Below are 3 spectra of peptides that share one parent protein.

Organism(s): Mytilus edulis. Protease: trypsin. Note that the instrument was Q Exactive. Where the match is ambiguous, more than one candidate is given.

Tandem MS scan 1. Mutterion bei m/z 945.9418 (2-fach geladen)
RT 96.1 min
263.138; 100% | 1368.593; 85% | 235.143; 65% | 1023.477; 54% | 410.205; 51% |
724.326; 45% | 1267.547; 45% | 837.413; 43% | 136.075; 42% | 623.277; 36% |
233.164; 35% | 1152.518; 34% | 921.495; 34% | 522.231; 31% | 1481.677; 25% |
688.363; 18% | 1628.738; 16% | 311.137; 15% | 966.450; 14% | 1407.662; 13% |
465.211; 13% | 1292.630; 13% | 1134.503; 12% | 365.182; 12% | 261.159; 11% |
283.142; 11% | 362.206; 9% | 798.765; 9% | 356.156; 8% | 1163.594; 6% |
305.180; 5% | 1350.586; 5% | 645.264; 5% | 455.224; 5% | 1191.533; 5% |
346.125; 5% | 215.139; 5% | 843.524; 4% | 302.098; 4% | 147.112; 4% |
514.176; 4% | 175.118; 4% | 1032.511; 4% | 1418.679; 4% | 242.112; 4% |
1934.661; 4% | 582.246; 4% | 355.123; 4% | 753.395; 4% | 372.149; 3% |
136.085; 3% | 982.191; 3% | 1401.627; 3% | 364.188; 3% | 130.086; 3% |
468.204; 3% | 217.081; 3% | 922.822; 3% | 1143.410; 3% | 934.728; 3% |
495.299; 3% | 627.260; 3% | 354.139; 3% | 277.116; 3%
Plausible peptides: {"VYFITDEGELTTGC(+57.02)SAK": "99%"}
Marked peaks: 263.138 -> b2, 1368.593 -> y13, 235.143 -> a2, 1023.477 -> y10, 410.205 -> b3, 724.326 -> y7, 1267.547 -> y12, 837.413 -> y8, 136.075 -> imm Y, 623.277 -> y6, 233.164 -> int FI-CO, 1152.518 -> y11, 522.231 -> y5, 1481.677 -> y14, 1628.738 -> y15, 311.137 -> int YF, 966.450 -> y9, 465.211 -> y4, 1134.503 -> y11-H2O, 261.159 -> int FI, 283.142 -> int YF-CO, 362.206 -> int FIT, 305.180 -> y3, 1350.586 -> y13-H2O, 346.125 -> int TDE, 215.139 -> int IT, 302.098 -> int DEG, 147.112 -> y1, 130.086 -> y1-NH3, 217.081 -> int TD

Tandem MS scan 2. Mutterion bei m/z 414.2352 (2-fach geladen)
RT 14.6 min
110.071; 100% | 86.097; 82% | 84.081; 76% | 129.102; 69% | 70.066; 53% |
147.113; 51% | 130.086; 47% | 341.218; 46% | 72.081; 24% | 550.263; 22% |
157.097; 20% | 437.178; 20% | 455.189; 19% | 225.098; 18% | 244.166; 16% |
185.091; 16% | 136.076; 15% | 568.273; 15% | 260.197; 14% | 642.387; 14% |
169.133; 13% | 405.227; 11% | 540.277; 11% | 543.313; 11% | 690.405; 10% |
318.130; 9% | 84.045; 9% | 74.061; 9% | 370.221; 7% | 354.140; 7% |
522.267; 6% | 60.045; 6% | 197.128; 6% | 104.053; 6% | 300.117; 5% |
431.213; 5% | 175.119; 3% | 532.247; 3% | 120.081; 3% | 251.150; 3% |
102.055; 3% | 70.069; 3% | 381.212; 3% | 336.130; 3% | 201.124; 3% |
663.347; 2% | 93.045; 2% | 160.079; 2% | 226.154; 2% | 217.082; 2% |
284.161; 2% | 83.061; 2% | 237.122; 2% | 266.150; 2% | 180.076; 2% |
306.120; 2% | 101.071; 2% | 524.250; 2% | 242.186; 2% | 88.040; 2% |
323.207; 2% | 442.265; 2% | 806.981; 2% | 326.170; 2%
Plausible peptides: {"HSETLLK": "98%"}
Marked peaks: 110.071 -> imm H, 86.097 -> imm L/I, 84.081 -> imm K-NH3, 129.102 -> y1-H2O, 147.113 -> y1, 130.086 -> y1-NH3, 550.263 -> b5-H2O, 437.178 -> b4-H2O, 455.189 -> b4, 225.098 -> b2, 568.273 -> b5, 260.197 -> y2, 405.227 -> precursor-H2O^2, 540.277 -> a5, 690.405 -> y6, 318.130 -> int SET, 84.045 -> imm E-H2O, 74.061 -> imm T, 354.140 -> b3, 60.045 -> imm S, 300.117 -> int SET-H2O, 431.213 -> int SETL, 102.055 -> imm E, 336.130 -> b3-H2O, 663.347 -> b6-H2O, 217.082 -> int SE, 242.186 -> y2-H2O

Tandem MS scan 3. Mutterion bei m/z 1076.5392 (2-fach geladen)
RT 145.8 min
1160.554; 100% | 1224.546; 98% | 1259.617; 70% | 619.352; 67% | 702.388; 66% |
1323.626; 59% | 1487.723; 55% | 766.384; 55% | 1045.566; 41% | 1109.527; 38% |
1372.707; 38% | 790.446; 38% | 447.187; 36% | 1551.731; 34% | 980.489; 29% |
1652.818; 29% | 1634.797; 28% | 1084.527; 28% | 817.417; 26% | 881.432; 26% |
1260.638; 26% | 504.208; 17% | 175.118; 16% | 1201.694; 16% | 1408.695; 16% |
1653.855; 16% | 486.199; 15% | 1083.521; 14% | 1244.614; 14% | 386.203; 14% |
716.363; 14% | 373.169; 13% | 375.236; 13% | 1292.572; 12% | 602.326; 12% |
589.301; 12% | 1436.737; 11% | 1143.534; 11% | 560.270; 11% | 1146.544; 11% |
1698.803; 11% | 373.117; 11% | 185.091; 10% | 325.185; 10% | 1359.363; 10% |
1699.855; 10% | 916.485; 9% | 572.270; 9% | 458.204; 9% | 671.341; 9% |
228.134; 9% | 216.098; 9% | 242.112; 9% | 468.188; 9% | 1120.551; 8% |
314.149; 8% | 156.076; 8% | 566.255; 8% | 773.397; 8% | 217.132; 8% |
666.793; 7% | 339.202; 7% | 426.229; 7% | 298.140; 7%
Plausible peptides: {"VLGPSFDLVDEVDM(+15.99)PFSIR": "99%"}
Marked peaks: 1160.554 -> y10-CH4SO, 1224.546 -> y10, 619.352 -> y5, 702.388 -> y6-CH4SO, 1323.626 -> y11, 766.384 -> y6, 1109.527 -> y9, 1372.707 -> y12-CH4SO, 447.187 -> int PSFD, 1551.731 -> y13, 980.489 -> y8, 1634.797 -> y14-CH4SO, 817.417 -> y7-CH4SO, 881.432 -> y7, 175.118 -> y1, 716.363 -> b7, 375.236 -> y3, 602.326 -> y5-NH3, 560.270 -> int PSFDL, 1698.803 -> y14, 916.485 -> y8-CH4SO, 242.112 -> int GPS

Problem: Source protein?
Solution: Potassium channel subfamily K member 9,Potassium channel subfamily K member 10,Potassium channel subfamily K member 16 (MEDL_19329, A0A8S3RDV3).

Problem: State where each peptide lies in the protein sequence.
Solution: HSETLLK (88-94), VYFITDEGELTTGCSAK (145-161), VLGPSFDLVDEVDMPFSIR (259-277).

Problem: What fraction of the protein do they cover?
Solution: The peptides cover 43 of the 568 residues, i.e. 8%.